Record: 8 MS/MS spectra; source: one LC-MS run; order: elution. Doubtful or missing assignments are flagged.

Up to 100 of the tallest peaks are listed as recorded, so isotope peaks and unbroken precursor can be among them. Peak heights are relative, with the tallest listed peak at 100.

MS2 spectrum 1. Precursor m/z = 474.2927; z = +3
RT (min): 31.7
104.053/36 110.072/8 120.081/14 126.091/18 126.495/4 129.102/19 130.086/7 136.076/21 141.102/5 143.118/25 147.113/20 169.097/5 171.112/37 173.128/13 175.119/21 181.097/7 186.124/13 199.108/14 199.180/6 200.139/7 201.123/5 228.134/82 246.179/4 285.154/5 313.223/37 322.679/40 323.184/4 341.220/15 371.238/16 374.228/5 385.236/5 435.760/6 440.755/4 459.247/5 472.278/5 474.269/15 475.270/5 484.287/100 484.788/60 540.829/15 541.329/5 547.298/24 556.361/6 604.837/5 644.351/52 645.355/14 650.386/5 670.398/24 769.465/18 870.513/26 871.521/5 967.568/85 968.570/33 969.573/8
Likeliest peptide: LGGIIPTVNGKPVR (0.99)
Bond coverage: 10 of 13
Termini: one end was not made by the enzyme
Residues whose order the peaks leave open: L1-G2, G10-K11, P12-V13
Peaks accounted for: 484.287 y9^2, 967.568 y9, 228.134 b3, 484.788 y9^2 13C, 171.112 b2, 313.223 a4, 968.570 y9 13C, 870.513 y8, 143.118 a2, 670.398 y6, 175.119 y1, 769.465 y7, 371.238 y3, 341.220 b4, 540.829 y10^2, 199.108 internal-PT, 186.124 y3^2, 173.128 internal-TV-28, 969.573 y9 13C2, 200.139 a3, 181.097 internal-PT-18, 435.760 y8^2, 556.361 y5, 541.329 y10^2 13C, 871.521 y8 13C, 201.123 internal-TV, 385.236 y7^2

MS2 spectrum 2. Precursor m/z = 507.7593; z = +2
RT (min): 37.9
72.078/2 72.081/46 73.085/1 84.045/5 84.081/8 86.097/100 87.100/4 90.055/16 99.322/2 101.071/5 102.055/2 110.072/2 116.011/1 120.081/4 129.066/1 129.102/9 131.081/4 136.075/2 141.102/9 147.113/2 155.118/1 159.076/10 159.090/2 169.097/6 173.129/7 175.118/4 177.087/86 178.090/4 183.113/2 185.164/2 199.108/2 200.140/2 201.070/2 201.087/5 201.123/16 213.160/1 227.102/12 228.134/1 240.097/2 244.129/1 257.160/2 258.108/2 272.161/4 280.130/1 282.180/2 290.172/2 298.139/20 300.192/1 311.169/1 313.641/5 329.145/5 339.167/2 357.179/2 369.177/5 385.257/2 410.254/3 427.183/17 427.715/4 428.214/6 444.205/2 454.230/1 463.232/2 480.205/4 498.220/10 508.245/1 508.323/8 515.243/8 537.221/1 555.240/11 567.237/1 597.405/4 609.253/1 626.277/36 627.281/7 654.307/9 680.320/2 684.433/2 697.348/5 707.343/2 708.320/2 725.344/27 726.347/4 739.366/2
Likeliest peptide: APEAEQVLSA (0.99)
Bond coverage: 8 of 9
Termini: one end was not made by the enzyme
Residues whose order the peaks leave open: A1-P2
Peaks accounted for: 86.097 immonium L/I, 177.087 y2, 72.081 immonium V, 626.277 b6, 725.344 b7, 298.139 b3, 427.183 internal-PEAE, 201.123 internal-LS, 90.055 y1, 227.102 internal-PE, 555.240 internal-PEAEQ, 159.076 y2-18, 498.220 b5, 654.307 internal-PEAEQV, 141.102 a2, 627.281 b6 13C, 173.129 internal-LS-28, 169.097 b2, 428.214 internal-AEQV, 697.348 a7, 329.145 internal-AEQ, 101.071 immonium Q, 369.177 b4, 201.087 internal-EA, 84.045 immonium E-18, 178.090 y2 13C, 726.347 b7 13C, 272.161 y3-18, 87.100 immonium L/I 13C, 480.205 b5-18, 199.108 internal-PE-28, 708.320 b7-17, 183.113 internal-LS-18, 339.167 internal-EQV-18, 200.140 internal-QV-28, 185.164 internal-VL-28, 258.108 internal-EQ, 707.343 b7-18, 357.179 internal-EQV, 240.097 internal-EQ-18, 102.055 immonium E, 282.180 internal-VLS-18, 290.172 y3, 300.192 internal-VLS, 228.134 internal-QV, 213.160 internal-VL, 609.253 b6-17, 280.130 b3-18, 73.085 immonium V 13C

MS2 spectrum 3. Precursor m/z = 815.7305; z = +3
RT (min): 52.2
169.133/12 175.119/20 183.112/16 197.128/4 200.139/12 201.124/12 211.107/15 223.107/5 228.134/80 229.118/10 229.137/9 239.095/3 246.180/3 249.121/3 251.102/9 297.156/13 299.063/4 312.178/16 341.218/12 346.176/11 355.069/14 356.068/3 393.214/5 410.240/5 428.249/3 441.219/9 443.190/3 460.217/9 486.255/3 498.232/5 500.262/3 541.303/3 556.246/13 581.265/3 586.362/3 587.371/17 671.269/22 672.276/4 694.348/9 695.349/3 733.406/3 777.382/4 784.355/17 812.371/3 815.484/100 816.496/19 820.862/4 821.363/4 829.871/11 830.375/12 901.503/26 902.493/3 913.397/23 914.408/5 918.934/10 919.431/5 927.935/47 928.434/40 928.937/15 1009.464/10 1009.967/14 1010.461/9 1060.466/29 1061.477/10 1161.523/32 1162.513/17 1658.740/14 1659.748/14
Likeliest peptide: LNISYPVN[Ammonia-loss]GSQKTFEIDDEHR (0.50) / LNISYPVNGSQ[Ammonia-loss]KTFEIDDEHR (0.10) / something else (0.40)
Same sequence; the site is what is uncertain.
Peaks accounted for (top candidate): 228.134 b2, 927.935 y16^2, 928.434 y16^2 13C, 1161.523 y9, 1060.466 y8, 913.397 y7, 671.269 y5, 175.119 y1, 784.355 y6, 312.178 y2, 183.112 internal-IS-18, 928.937 y16^2 13C2, 211.107 b2-17, 1658.740 y14, 1009.967 y17^2 13C, 1659.748 y14 13C, 556.246 y4, 200.139 a2, 341.218 b3, 169.133 internal-PV-28, 201.124 internal-IS, 830.375 y14^2 13C, 829.871 y14^2, 1061.477 y8 13C, 229.118 internal-ID, 1009.464 y17^2, 918.934 y16-18^2, 251.102 internal-SY, 229.137 b2 13C, 441.219 y3, 1010.461 y17^2 13C2, 919.431 y16-18^2 13C, 223.107 internal-SY-28, 410.240 b4-18, 914.408 y7 13C, 672.276 y5 13C, 197.128 internal-PV, 821.363 y14-18^2 13C, 820.862 y14-18^2, 249.121 internal-TF, 428.249 b4, 581.265 y9^2

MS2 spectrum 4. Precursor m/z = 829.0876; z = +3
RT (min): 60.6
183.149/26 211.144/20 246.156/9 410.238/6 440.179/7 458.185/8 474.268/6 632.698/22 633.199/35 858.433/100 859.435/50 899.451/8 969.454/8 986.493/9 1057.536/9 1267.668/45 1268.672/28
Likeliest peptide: EAEQVLSAAATFPIAQPATDVEAR (0.90)
Bond coverage: 8 of 23
Termini: one end was not made by the enzyme
Residues whose order the peaks leave open: E1-Q4, V5-A9, A10-F12, P13-I14, P17-D20, V21-E22, A23-R24
Peaks accounted for: 858.433 y8, 859.435 y8 13C, 1267.668 y12, 1268.672 y12 13C, 183.149 internal-PI-28, 211.144 internal-PI, 986.493 y9, 1057.536 y10, 246.156 y2, 458.185 b4, 899.451 b9, 440.179 b4-18, 474.268 y4, 410.238 internal-PIAQ

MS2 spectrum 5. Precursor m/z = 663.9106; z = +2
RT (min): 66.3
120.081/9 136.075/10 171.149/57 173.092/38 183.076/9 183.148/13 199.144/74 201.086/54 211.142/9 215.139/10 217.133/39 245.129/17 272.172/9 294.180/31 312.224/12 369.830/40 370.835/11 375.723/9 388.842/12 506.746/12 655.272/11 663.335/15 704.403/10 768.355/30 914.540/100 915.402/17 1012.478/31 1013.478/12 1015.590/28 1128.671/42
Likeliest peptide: VVLTPLTFALPR (0.90)
Bond coverage: 5 of 11
Termini: one end was not made by the enzyme
Residues whose order the peaks leave open: P5-L6, T7-L10, P11-R12
Peaks accounted for: 914.540 y8, 199.144 b2, 171.149 a2, 1128.671 y10, 1015.590 y9, 183.148 internal-PL-28, 312.224 b3, 704.403 y6, 215.139 internal-LT, 211.142 internal-PL, 272.172 y2, 120.081 immonium F

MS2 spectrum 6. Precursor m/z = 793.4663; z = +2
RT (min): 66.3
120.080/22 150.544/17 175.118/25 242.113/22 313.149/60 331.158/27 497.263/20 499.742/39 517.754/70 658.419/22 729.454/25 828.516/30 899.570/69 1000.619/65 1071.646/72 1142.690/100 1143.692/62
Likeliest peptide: TASAIAATAVASLVLAR (0.99)
Bond coverage: 9 of 16
Termini: one end was not made by the enzyme
Residues whose order the peaks leave open: T1-A4, S12-A16
Peaks accounted for: 1142.690 y12, 1071.646 y11, 899.570 y9, 1000.619 y10, 1143.692 y12 13C, 313.149 b4-18, 828.516 y8, 331.158 b4, 175.118 y1, 729.454 y7, 658.419 y6, 242.113 b3-18, 497.263 b6-18

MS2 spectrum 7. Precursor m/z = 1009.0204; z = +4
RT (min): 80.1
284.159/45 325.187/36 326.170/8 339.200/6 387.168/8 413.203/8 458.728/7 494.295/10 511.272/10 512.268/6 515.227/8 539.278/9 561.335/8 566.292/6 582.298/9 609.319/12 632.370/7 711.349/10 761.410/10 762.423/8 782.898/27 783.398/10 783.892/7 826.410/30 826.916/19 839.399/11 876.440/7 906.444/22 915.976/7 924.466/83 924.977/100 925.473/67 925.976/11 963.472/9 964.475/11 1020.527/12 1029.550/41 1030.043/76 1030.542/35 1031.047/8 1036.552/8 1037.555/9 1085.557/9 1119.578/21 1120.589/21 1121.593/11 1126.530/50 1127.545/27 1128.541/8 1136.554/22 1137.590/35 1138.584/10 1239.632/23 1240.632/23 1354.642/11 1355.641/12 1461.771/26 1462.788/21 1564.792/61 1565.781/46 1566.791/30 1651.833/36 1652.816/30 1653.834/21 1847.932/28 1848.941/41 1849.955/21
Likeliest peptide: VAIGNTYGFLTPNLWAEQPLPVSPLDIYSDEASAQKK (0.90)
Bond coverage: 17 of 36
Termini: one end was not made by the enzyme
Residues whose order the peaks leave open: V1-F9, P12-L14, W15-E17, P19-L20, P21-V22, P24-L25, S33-K37
Peaks accounted for: 924.466 y17^2, 1030.043 y19^2 13C, 1564.792 y14, 1126.530 y10, 284.159 internal-PVS, 1029.550 y19^2, 1848.941 b17 13C, 1651.833 y15, 325.187 internal-PNL, 1030.542 y19^2 13C2, 1137.590 b11, 826.410 y15^2, 1847.932 b17, 782.898 y14^2, 1461.771 b14, 1239.632 y11, 1240.632 y11 13C, 906.444 b9-17, 1119.578 b11-18, 1120.589 b11-18 13C, 1849.955 b17 13C2, 826.916 y15^2 13C, 1355.641 y12 13C, 1020.527 y19-18^2, 609.319 internal-PVSPLD, 1354.642 y12, 1121.593 b11-18 13C2, 964.475 y9 13C, 494.295 internal-PLPVS, 783.398 y14^2 13C, 711.349 internal-PNLWAE, 761.410 y7, 1138.584 b11 13C, 582.298 internal-PNLWA, 1037.555 y28^3, 963.472 y9, 539.278 b6-17, 413.203 internal-SPLD, 1031.047 y19^2 13C3, 387.168 internal-WAE, 326.170 internal-PLD, 561.335 y5, 1036.552 b10, 515.227 internal-WAEQ, 915.976 y17-17^2, 876.440 y8, 632.370 y6, 339.200 internal-QPL

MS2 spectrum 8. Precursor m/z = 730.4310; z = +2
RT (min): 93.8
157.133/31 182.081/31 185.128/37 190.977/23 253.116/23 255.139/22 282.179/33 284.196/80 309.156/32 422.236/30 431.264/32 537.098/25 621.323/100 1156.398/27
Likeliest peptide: ALVLFVPVPALSAY (0.90)
Bond coverage: 5 of 13
Termini: one end was not made by the enzyme
Residues whose order the peaks leave open: A1-L2, L4-V8, P9-S12
Peaks accounted for: 621.323 y6, 284.196 b3, 185.128 b2, 282.179 internal-PAL, 157.133 a2, 182.081 y1, 253.116 y2

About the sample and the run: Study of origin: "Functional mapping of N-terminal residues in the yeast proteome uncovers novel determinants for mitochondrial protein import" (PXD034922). Material from Saccharomyces cerevisiae was analysed. The study tests whether N-terminal acetyltransferases NatA, NatB and NatC bind translating ribosomes that make specific sets of proteins, especially mitochondrial precursors for NatC. Protein A-tagged catalytic subunits (Ard1p, Nat3p, Mak3p) were immunoprecipitated by selective translating ribosome affinity purification, with an untagged strain as control. Co-purified proteins were identified by label-free LC-MS/MS in two independent experiments. Sample details: strain: BY4741; material: cells; genotype: ARD1-protein A tagged; treatment: bait Ard1p (NatA); extract: IgG affinity purification of translating ribosomes (sel-TRAP). Digested with trypsin. How were the spectra acquired? On Q Exactive, using HCD.